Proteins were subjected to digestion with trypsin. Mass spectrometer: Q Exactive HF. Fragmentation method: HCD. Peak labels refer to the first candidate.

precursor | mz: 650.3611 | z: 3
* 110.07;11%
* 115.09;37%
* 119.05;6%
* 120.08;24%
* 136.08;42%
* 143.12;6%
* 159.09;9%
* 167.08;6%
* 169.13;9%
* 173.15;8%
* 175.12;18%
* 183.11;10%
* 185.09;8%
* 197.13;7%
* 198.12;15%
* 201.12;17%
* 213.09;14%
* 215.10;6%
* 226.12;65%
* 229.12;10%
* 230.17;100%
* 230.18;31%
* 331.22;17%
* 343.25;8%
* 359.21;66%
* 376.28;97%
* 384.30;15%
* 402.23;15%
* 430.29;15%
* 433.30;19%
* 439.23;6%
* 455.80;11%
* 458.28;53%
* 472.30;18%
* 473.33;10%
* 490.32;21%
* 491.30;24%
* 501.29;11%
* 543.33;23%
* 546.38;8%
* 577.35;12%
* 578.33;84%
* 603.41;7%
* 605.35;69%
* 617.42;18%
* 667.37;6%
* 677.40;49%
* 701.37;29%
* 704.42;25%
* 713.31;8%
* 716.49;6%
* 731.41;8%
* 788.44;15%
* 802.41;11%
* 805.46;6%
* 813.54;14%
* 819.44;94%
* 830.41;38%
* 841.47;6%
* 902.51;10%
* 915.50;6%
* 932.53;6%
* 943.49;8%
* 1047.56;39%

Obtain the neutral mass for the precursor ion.
Neutral mass: 1948.061 Da; formula: (m/z − 1.00728) × 3.

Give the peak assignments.
y_1 +K[+229.1629] 376.28; y_2 +D 491.30; y_3 +S 578.33; y_4 +V 677.40; y_5 +Q 805.46; y_6 +P 902.51; b_1 +[+229.1629]-E 359.21; b_2 +V 458.28; b_3 +F 605.35; b_4 +V 704.42; b_5 +D 819.44; b_6 +I 932.53; b_7 +D 1047.56; y_5-NH3 788.44; a_1 331.22; a_2 430.29; a_3 577.35; internal-DP-CO 185.09; internal-PQ-CO 198.12; internal-DI-CO 201.12; internal-DP 213.09; internal-VD 215.10; internal-PQ 226.12; internal-DI 229.12; F immonium 120.08; cleaved tag 230.17

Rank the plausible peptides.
{"[+229.1629]-EVFVDIDPQVSDK[+229.1629]": "99%"}

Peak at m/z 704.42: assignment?
m/z 704.42: b_4, the first 4 residues (EVFV), charge 1+.

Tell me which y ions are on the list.
y1, y2, y3, y4, y5 and y6.

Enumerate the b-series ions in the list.
b1, b2, b3, b4, b5, b6 and b7.